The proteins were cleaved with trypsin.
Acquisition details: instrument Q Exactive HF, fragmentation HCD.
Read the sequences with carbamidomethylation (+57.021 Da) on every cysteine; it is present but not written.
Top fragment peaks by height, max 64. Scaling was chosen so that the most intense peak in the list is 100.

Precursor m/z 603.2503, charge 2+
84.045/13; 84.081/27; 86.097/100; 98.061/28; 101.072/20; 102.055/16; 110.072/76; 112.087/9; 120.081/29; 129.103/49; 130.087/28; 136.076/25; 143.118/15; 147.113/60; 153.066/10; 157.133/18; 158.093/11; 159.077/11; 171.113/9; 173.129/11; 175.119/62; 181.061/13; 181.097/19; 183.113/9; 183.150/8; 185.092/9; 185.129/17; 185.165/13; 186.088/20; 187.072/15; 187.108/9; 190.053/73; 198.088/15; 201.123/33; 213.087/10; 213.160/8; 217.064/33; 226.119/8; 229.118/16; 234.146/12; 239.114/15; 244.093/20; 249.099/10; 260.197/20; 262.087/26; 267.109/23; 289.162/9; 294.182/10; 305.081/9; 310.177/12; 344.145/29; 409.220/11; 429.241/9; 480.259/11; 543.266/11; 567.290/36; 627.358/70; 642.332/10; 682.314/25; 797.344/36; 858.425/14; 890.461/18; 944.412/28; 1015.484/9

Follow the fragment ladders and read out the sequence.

The precursor is at m/z 603.2503, its charge is 2+, and its neutral mass is 1204.486 Da.

Series: y; read from: C-terminus; start: water plus a proton (19.018):
y1 175.119: +156.101 = R
y3 409.220: +234.101 = a gap (could be A + Y, or F + S, or H + P, in either order)
y4 480.259: +71.039 = A
y5 567.290: +87.031 = S
y6 682.314: +115.024 = D
y7 797.344: +115.030 = D
y8 944.412: +147.068 = F
Remaining mass between the last y ion and MH+: 261.08 = a gap (could be C(+57.02) + T, or M(+15.99) + N, in either order)

Result: {261.08}FDDSA{234.101}R, incomplete where a mass is shown.

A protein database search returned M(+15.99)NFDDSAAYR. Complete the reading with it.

261.08: M(+15.99)N, 261.078 by calculation
234.101: AY, 234.100 by calculation
Its calculated mass is 1204.482 Da, and the precursor gives 1204.486.

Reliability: 99%
Fragment assignments: 112.087 R-NH3 immonium; 120.081 F immonium; 136.076 Y immonium; 158.093 y1-NH3; 175.119 y1; 198.088 b2-CH4SO; 262.087 b2; 409.220 y3; 480.259 y4; 567.290 y5; 682.314 y6; 797.344 y7; 944.412 y8